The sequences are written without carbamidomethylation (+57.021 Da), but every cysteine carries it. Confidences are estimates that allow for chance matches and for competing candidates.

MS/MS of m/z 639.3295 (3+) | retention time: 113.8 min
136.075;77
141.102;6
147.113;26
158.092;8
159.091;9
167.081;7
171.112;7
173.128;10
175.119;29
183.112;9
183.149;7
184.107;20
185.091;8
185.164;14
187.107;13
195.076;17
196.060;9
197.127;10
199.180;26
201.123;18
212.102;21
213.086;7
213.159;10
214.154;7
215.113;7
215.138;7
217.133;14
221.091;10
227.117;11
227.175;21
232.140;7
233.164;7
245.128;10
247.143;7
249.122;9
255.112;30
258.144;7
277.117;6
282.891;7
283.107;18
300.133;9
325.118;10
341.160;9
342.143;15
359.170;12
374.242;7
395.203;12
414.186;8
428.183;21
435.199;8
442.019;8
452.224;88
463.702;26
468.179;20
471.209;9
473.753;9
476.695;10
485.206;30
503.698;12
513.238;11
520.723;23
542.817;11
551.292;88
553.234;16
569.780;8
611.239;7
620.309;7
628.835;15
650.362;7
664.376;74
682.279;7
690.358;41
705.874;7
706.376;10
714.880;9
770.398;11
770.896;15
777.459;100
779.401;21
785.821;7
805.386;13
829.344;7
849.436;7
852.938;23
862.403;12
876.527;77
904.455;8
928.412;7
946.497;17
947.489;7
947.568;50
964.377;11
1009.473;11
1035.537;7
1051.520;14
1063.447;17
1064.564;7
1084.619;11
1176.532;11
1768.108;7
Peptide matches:
1. NPFEETNHAVLLVGYGR (confidence 99%)
Cleavages seen: 14 of 16
Source protein: Dipeptidyl peptidase 1 (CTSC, A0A671UTY8)
Protein positions: 392-408
Species: Sparus aurata
Measured neutral mass: 1914.967 Da
Termini: one end was not made by the enzyme
Peak identities: 175.12 is y1, 232.14 is y2, 395.20 is y3, 452.22 is y4, 551.29 is y5, 664.38 is y6, 777.46 is y7, 876.53 is y8, 947.57 is y9, 1084.62 is y10, 542.82 is y10^2, 650.36 is y12^2, 714.88 is y13^2, 779.40 is y14^2, 852.94 is y15^2, 212.10 is b2, 359.17 is b3, 485.21 is b8^2, 520.72 is b9^2, 158.09 is y1-NH3, 215.11 is y2-NH3, 435.20 is y4-NH3, 705.87 is y13-H2O^2, 770.40 is y14-H2O^2, 770.90 is y14-NH3^2, 195.08 is b2-NH3, 341.16 is b3-H2O, 342.14 is b3-NH3, 476.70 is b8-NH3^2, 184.11 is a2, 171.11 is int(AV), 185.16 is int(VL-CO), 199.18 is int(LL-CO), 213.16 is int(VL), 217.13 is int(PF-CO), 221.09 is int(GY), 227.18 is int(LL), 245.13 is int(PF), 249.12 is int(FE-CO), 277.12 is int(FE), 136.08 is immonium Y, 706.38 is y13-H2O^2+i

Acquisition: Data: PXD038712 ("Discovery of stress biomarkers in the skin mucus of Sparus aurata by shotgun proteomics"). The sample derives from Sparus aurata. Recorded for this sample: material: skin mucus; treatment: repeated net-handling. Digestion: trypsin. Instrument of acquisition: Q Exactive.